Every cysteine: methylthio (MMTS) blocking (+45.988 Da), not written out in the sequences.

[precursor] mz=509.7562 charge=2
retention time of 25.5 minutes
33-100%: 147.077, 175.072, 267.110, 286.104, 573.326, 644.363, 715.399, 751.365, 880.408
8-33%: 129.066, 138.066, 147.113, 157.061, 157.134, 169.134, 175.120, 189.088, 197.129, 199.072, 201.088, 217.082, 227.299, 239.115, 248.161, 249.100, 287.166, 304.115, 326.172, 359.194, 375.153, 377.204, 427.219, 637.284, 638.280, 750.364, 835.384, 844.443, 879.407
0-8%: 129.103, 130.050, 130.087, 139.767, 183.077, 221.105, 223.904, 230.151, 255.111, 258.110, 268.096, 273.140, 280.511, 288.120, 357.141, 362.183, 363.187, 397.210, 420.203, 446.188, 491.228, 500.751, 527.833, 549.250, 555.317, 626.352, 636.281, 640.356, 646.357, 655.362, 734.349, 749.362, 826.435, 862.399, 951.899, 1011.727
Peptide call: SSEAAPVETK
ID confidence: confident, 99%
Chemical formula: C42H71N11O18
Share of listed intensity explained: 58%
Backbone bonds with an ion: 7 of 9
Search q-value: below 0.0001
Residues the ladder does not order: P6-V7
Identified fragments: 129.103 is y1-H2O, 130.087 is y1-NH3, 147.077 is a2, 147.113 is y1, 157.061 is b2-H2O, 169.134 is internal PV-CO, 175.072 is b2, 183.077 is internal EA-H2O, 189.088 is internal SE-CO, 197.129 is internal PV, 199.072 is internal SE-H2O, 201.088 is internal EA, 217.082 is internal SE, 230.151 is y2-H2O, 248.161 is y2, 286.104 is b3-H2O, 287.166 is y5++, 288.120 is internal SEA, 304.115 is b3, 326.172 is internal PVE, 357.141 is b4-H2O, 359.194 is y3-H2O, 375.153 is b4, 377.204 is y3, 397.210 is internal APVE, 427.219 is internal PVET, 446.188 is b5, 500.751 is prec-H2O++, 555.317 is y5-H2O, 573.326 is y5, 626.352 is y6-H2O, 644.363 is y6, 715.399 is y7, 826.435 is y8-H2O, 844.443 is y8

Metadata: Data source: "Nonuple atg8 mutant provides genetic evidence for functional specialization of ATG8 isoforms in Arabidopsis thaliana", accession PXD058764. The specimen is from Arabidopsis thaliana. Sample details: strain: Col-0; material: seedlings, 7-day-old; extract: streptavidin pull-down of biotinylated proteins, on-bead trypsin digest. Protein cleavage by trypsin. The measurements used Orbitrap Exploris 480 as the mass spectrometer and HCD for fragmentation.